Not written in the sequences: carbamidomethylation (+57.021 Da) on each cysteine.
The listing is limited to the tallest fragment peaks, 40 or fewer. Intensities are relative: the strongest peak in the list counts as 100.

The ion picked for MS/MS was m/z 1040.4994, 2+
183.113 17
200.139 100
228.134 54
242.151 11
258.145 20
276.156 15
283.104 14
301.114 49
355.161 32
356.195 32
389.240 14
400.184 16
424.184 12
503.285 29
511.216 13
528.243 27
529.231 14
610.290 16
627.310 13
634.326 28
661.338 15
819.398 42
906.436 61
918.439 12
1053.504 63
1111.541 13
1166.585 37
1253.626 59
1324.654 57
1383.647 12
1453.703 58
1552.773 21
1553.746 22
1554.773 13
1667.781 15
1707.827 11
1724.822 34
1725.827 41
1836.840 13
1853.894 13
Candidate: NIQGDVEASLFSGQMNIEK (probable)
Chemical formula: C88H142N24O32S
Monoisotopic mass: 2078.9943 Da
Precursor error: -4.8 ppm
Bonds covered: 15 of 18
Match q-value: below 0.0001
Organism: Bdellovibrio bacteriovorus
Precursor neutral mass: 2078.984 Da
Identified fragments: 200.139 (a2), 228.134 (b2), 242.151 (internal-IQ), 258.145 (y2-H2O), 276.156 (y2), 301.114 (internal-QGD), 356.195 (b3), 389.240 (y3), 400.184 (internal-QGDV), 503.285 (y4), 511.216 (b5-NH3), 528.243 (b5), 610.290 (b6-NH3), 627.310 (b6), 634.326 (y5), 819.398 (y7), 906.436 (y8), 918.439 (y17-NH3^2), 1053.504 (y9), 1166.585 (y10), 1253.626 (y11), 1324.654 (y12), 1453.703 (y13), 1552.773 (y14), 1667.781 (y15), 1724.822 (y16), 1725.827 (y16 13C)

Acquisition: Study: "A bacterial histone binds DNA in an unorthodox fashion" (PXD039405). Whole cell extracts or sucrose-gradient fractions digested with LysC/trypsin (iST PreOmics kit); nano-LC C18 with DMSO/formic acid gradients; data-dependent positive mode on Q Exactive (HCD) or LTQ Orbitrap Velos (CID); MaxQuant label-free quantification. Sample details: organism: Bdellovibrio bacteriovorus; material: cells; extract: whole cell extract; method: Q Exactive, HCD, 120 min gradient. Digestion was done with trypsin. The fragmentation method was HCD.